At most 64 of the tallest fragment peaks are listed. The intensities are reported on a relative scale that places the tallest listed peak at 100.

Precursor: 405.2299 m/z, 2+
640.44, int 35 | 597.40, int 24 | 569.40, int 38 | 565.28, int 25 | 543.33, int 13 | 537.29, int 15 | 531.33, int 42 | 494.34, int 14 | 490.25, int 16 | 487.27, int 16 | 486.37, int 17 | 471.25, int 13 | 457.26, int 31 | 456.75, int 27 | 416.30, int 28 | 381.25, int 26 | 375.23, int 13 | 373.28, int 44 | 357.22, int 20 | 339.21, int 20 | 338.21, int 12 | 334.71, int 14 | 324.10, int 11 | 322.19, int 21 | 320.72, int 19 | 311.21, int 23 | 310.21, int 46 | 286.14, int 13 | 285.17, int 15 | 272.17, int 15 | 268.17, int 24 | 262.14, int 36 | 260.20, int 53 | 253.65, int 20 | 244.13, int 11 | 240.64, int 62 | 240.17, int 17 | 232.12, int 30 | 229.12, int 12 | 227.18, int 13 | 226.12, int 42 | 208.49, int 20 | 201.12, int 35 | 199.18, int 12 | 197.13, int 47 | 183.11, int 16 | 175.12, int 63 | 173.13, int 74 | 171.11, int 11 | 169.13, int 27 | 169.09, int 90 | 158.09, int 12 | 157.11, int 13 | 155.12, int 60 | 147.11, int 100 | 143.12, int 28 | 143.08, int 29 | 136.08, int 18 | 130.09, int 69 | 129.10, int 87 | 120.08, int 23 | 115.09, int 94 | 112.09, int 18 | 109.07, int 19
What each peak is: 147.11 = y1+ +K, 260.20 = y2+ +L, 373.28 = y3+ +L, 486.37 = y4+ +I, 143.08 = b2+ +AA, 324.10 = b3+ +T[+79.9663], 129.10 = y1-H2O+, 130.09 = y1-NH3+, 569.40 = y5-H3PO4+, 640.44 = y6-H3PO4+, 320.72 = y6-H3PO4++, 226.12 = b3-H3PO4+, 339.21 = b4-H3PO4+, 115.09 = a2+
Peptide call: AAT[+79.9663]ILLK (firm, 99%)
PTMs: phosphorylation on T3
Precursor mass error: -0.9 ppm
Explained intensity: 34%
Source protein: 6-phosphofructo-2-kinase (NCU01728, V5INJ7)
Protein's organism: Neurospora crassa
Neutral mass: 808.445 Da

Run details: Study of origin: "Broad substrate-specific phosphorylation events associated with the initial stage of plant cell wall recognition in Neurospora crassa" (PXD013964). Sample species: Neurospora crassa. Recorded for this sample: strain: FGSC 2489; genotype: wild type; medium: Vogel's salts, pre-grown on 2% sucrose; treatment: glucomannodextrins; dose: 2 mM; time: 2 minute; extract: IMAC phosphopeptide enrichment. The digesting enzyme was trypsin. The experiment used Q Exactive as its mass spectrometer.